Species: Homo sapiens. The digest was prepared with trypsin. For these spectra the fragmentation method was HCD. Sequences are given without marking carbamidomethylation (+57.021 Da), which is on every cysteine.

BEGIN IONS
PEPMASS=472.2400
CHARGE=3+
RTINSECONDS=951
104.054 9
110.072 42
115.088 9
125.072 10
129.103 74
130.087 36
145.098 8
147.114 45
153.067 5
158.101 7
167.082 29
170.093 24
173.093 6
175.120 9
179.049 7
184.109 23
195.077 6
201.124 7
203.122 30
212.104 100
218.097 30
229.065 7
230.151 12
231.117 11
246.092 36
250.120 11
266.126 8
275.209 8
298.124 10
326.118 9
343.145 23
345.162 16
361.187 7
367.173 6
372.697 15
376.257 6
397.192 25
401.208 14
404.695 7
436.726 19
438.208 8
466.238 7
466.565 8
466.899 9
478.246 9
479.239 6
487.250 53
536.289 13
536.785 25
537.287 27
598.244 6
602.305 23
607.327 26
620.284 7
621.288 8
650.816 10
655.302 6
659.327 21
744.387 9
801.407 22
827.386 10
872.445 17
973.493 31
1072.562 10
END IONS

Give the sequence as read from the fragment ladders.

For precursor m/z 472.2400 and charge 3+: neutral mass 1413.698 Da.

The y ions, taken from the C-terminus, build up from water plus a proton (19.018):
y1 147.114: +128.096 = K
y2 275.209: +128.095 = K
y3 376.257: +101.048 = T
y4 536.289: +160.032 = C(+57.02)
y5 607.327: +71.038 = A
y6 744.387: +137.060 = H
y7 801.407: +57.020 = G
y8 872.445: +71.038 = A
y9 973.493: +101.048 = T
y10 1072.562: +99.069 = V
Interval from the last y ion to the full peptide (MH+): 342.14 = unidentified residues

b-ion series, N-terminus onward, starting at 1.007 (a proton):
b2 212.104: +211.097 = possibly N + P (order not shown)
b3 343.145: +131.041 = M

Reading, N- to C-terminus: (211.097 Da)MVTAGHACTKK (unresolved stretches are given as masses).

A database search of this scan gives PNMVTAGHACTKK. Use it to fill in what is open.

- PN: calculated 211.096, observed 211.097
Total: 1413.686 Da calculated, 1413.698 Da from the precursor.

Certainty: high
Peak annotations: 104.054 Imm-M | 110.072 Imm-H | 129.103 y1-18 | 130.087 y1-17 | 145.098 TA-28 internal | 147.114 y1 | 173.093 TA internal | 184.109 a2 | 195.077 b2-17 | 201.124 VT internal | 203.122 MV-28 internal | 212.104 b2 | 218.097 NM-28 internal | 230.151 TK internal | 231.117 MV internal | 246.092 NM internal | 266.126 AGH internal | 275.209 y2 | 326.118 b3-17 | 343.145 b3 | 345.162 NMV internal | 367.173 TAGH internal | 372.697 y6^2 | 376.257 y3 | 401.208 y7^2 | 404.695 b8^2 | 436.726 y8^2 | 466.238 prec-18^3 | 466.565 prec-17^3 | 466.899 prec-17^3 13C | 478.246 y9-18^2 | 487.250 y9^2 | 536.289 y4 | 536.785 y10^2 | 537.287 y10^2 13C | 602.305 y11^2 | 607.327 y5 | 650.816 y12-17^2 | 659.327 y12^2 | 744.387 y6 | 801.407 y7 | 872.445 y8 | 973.493 y9 | 1072.562 y10